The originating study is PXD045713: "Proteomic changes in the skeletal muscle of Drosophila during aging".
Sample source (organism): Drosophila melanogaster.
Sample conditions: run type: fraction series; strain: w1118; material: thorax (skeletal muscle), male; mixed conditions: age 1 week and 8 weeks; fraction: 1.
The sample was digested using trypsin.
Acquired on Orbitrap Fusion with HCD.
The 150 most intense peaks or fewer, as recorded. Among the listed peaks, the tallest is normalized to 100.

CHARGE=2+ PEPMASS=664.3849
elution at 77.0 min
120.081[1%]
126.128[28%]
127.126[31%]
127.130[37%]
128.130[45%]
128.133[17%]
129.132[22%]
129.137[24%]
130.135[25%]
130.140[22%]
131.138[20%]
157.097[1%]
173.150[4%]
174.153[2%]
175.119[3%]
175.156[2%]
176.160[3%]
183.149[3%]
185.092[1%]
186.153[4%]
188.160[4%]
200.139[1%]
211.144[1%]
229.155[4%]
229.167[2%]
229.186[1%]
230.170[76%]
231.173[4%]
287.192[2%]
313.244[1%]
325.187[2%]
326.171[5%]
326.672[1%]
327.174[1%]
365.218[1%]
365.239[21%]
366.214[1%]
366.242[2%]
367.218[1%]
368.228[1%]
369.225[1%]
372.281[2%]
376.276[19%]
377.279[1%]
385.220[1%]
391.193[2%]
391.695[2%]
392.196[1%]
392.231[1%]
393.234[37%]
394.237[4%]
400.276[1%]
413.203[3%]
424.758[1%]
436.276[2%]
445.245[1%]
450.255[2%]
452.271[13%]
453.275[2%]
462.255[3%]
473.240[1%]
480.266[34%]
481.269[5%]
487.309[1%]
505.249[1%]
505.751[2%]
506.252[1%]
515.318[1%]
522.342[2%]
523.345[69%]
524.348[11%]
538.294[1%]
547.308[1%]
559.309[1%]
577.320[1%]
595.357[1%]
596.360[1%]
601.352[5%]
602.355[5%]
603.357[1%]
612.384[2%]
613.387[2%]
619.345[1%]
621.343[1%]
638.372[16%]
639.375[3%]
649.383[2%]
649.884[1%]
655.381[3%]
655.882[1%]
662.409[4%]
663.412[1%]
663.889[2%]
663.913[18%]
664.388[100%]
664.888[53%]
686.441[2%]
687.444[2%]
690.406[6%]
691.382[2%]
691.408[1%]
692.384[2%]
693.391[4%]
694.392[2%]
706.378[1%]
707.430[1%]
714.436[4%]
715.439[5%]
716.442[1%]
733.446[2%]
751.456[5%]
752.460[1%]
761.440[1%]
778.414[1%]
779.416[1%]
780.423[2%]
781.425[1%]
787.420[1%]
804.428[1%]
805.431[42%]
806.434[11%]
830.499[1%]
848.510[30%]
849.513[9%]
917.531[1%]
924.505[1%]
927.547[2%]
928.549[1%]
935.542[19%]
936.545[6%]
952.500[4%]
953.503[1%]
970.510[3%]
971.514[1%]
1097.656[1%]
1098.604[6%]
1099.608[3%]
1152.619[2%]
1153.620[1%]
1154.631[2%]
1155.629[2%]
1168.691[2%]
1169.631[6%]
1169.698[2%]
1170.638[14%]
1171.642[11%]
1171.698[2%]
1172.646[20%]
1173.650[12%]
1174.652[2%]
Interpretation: (tmt)-YSPLDFK(tmt) (very high)
Precursor mass error: -2.8 ppm
Cleavages seen: 6 of 6
Assignments: 120.08 [immonium F], 126.13 [reporter ion], 127.13 [reporter ion], 127.13 [reporter ion], 128.13 [reporter ion], 128.13 [reporter ion], 129.13 [reporter ion], 129.14 [reporter ion], 130.14 [reporter ion], 130.14 [reporter ion], 131.14 [reporter ion], 157.10 [SP-CO internal], 183.15 [PL-CO internal], 185.09 [SP internal], 211.14 [PL internal], 230.17 [intact tag], 231.17 [intact tag isotope], 326.17 [PLD internal], 327.17 [PLD internal isotope], 365.24 [a1], 366.24 [a1 isotope], 376.28 [y1], 377.28 [y1 isotope], 393.23 [b1], 394.24 [b1 isotope], 413.20 [SPLD internal], 424.76 [y5++], 452.27 [a2], 453.28 [a2 isotope], 462.26 [b2-H2O], 473.24 [PLDF internal], 480.27 [b2], 481.27 [b2 isotope], 523.35 [y2], 524.35 [y2 isotope], 559.31 [b3-H2O], 577.32 [b3], 621.34 [y3-NH3], 638.37 [y3], 639.38 [y3 isotope], 655.38 [parent-H2O++], 655.88 [parent-H2O++ isotope], 662.41 [a4], 663.41 [a4 isotope], 664.39 [parent++], 664.89 [parent++ isotope], 690.41 [b4], 691.41 [b4 isotope], 733.45 [y4-H2O], 751.46 [y4], 752.46 [y4 isotope], 787.42 [b5-H2O], 805.43 [b5], 806.43 [b5 isotope], 830.50 [y5-H2O], 848.51 [y5], 849.51 [y5 isotope], 917.53 [y6-H2O], 924.51 [a6], 935.54 [y6], 936.55 [y6 isotope], 952.50 [b6], 953.50 [b6 isotope]
Likely interfering peptide: (tmt)-GISNIPINLR, charge 2, m/z 663.41; its peaks: 175.12 [y1], 400.28 [b2], 487.31 [b3], 601.35 [b4], 612.38 [y5], 714.44 [b5]